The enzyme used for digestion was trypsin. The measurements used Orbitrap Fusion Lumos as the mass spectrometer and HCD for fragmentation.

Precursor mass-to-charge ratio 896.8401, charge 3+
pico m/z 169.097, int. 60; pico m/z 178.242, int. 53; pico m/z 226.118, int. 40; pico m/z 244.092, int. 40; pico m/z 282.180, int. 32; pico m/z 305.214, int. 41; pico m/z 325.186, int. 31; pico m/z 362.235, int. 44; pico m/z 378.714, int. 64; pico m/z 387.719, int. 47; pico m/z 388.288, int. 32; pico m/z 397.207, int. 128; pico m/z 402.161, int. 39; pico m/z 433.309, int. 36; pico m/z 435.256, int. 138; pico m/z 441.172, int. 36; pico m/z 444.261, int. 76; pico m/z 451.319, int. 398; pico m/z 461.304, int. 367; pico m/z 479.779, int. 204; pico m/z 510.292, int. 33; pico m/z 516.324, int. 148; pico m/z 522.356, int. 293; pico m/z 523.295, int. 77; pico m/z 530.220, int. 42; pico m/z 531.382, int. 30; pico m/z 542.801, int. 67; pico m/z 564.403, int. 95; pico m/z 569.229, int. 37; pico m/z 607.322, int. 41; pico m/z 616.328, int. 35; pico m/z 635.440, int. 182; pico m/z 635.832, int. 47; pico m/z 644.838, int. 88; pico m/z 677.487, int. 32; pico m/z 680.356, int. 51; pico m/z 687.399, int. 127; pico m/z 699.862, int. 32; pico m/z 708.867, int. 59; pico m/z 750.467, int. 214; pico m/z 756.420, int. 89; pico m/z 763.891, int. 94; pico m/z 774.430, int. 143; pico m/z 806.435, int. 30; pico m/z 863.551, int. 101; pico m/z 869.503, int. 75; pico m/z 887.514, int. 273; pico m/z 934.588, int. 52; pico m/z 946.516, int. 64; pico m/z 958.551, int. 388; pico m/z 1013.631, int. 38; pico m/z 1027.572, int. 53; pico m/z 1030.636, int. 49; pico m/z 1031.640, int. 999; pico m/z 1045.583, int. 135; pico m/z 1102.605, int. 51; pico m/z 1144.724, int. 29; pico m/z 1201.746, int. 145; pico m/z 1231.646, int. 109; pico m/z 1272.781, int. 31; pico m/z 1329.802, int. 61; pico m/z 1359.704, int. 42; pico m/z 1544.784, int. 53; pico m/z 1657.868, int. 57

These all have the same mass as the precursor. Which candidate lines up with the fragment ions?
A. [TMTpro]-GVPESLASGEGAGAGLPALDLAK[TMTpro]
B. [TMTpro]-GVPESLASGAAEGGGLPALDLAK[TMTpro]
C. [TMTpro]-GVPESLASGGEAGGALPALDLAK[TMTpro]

A fits best. Matched b and y ion counts: 24 for A, 20 for B and 22 for C.

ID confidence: almost certain, 99%
Peak annotations: 169.097 [internal PA] | 244.092 [internal GEG] | 282.180 [internal LPA] | 305.214 [intact tag] | 362.235 [b1+] | 397.207 [internal PALD] | 433.309 [a2+] | 451.319 [y1+] | 461.304 [b2+] | 510.292 [internal PALDL] | 516.324 [y7++] | 522.356 [y2+] | 635.440 [y3+] | 687.399 [b4+] | 750.467 [y4+] | 756.420 [b5-H2O+] | 774.430 [b5+] | 863.551 [y5+] | 869.503 [b6-H2O+] | 887.514 [b6+] | 934.588 [y6+] | 958.551 [b7+] | 1013.631 [y7-H2O+] | 1027.572 [b8-H2O+] | 1031.640 [y7+] | 1045.583 [b8+] | 1102.605 [b9+] | 1144.724 [y8+] | 1201.746 [y9+] | 1231.646 [b10+] | 1272.781 [y10+] | 1329.802 [y11+] | 1359.704 [b12+] | 1544.784 [b15+] | 1657.868 [b16+]